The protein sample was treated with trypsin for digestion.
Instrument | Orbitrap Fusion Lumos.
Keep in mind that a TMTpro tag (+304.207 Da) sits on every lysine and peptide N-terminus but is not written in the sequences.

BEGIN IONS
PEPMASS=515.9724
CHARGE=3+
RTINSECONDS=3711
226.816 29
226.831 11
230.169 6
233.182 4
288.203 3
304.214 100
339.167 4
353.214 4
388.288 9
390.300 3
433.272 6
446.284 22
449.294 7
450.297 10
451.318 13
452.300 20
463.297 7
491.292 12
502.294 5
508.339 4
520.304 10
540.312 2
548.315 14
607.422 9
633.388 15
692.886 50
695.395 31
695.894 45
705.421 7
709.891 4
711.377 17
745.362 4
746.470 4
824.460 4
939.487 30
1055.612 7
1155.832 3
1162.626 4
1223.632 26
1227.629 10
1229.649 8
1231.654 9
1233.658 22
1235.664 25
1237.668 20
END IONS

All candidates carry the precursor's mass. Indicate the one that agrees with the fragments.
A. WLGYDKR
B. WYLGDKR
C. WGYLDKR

Pick C, WGYLDKR.

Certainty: fairly high
Ions assigned: [(304.214, "y2(2+)"), (353.214, "y3-17(2+)"), (463.297, "a1"), (491.292, "b1"), (548.315, "b2"), (607.422, "y2"), (705.421, "y3-17"), (711.377, "b3"), (824.460, "b4"), (939.487, "b5"), (1055.612, "y6")]